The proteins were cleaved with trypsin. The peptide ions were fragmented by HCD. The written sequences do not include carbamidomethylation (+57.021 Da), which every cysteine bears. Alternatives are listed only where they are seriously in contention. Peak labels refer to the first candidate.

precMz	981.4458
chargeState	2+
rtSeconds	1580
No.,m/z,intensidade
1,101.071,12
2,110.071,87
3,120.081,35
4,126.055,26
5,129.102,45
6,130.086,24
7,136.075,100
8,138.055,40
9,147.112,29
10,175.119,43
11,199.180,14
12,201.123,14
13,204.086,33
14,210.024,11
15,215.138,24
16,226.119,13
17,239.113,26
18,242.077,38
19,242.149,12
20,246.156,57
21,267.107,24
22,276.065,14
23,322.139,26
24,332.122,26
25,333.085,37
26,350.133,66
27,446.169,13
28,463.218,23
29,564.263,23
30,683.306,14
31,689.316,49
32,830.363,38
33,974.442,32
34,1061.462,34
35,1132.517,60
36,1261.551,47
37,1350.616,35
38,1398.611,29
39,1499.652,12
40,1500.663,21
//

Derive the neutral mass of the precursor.
1960.877 Da, found by subtracting 1.00728 from the m/z and multiplying the difference by 2.

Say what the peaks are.
175.119 -> y_1 | 246.156 -> y_2 | 689.316 -> y_6 | 974.442 -> y_9 | 1061.462 -> y_10 | 1132.517 -> y_11 | 1261.551 -> y_12 | 1398.611 -> y_13 | 1499.652 -> y_14 | 350.133 -> b_3 | 463.218 -> b_4 | 564.263 -> b_5 | 830.363 -> b_7 | 332.122 -> b_3-H2O | 683.306 -> b_6-H2O | 322.139 -> a_3 | 215.138 -> int. LT | 239.113 -> int. TH | 267.107 -> int. HE | 101.071 -> Q immonium | 110.071 -> H immonium | 136.075 -> Y immonium | 1500.663 -> y_14 iso1

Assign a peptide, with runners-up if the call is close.
#1 [Acetyl]-GSYLTHEASGLDEQGEAR (prob. 0.99)

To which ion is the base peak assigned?
The annotation at m/z 136.075 is Y immonium, which stands for the immonium ion of tyrosine.

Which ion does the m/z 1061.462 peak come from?
The peak at m/z 1061.462 is assigned to y_10, which represents the last 10 residues (SGLDEQGEAR), charge 1+.

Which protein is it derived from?
Cell adhesion molecule 4 (CADM4, Q8NFZ8), residues 353 to 370.